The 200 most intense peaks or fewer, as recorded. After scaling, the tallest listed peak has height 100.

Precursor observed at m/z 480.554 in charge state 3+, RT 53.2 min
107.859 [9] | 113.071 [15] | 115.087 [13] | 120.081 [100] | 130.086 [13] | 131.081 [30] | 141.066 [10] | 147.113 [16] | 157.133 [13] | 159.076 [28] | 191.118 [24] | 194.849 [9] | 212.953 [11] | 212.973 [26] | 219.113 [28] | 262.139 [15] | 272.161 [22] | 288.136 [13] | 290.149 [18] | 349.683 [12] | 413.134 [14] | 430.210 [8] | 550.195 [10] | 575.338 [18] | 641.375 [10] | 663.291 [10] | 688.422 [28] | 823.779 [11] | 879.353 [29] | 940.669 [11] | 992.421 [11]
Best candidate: GTFAALSELHC[+47.9847]DK (high, 90%)
Backbone bonds with an ion: 6 of 12 | From protein: Hemoglobin subunit beta (HBB, P02070) | Position in protein: 82-94 | Measured neutral mass: 1438.640 Da | Order not shown by the fragments: G1-T2, F3-L6, S7-L9
Matched peaks: 147.113 is y1; 262.139 is y2; 413.134 is y3; 550.195 is y4; 879.353 is y7; 159.076 is b2; 130.086 is y1-NH3; 141.066 is b2-H2O; 288.136 is b3-H2O; 430.210 is b5-H2O; 131.081 is a2; 191.118 is FA-CO internal; 219.113 is FA internal; 272.161 is ALS internal; 290.149 is FAA internal; 120.081 is imm(F)

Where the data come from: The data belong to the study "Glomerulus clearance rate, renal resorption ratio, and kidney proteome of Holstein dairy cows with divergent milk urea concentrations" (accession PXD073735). Sample from Bos taurus. Sample details: strain: German Holstein; material: kidney cortex and medulla; medium: total mixed ration, 15% crude protein. Proteins were proteolysed with trypsin. MS used: Q Exactive HF.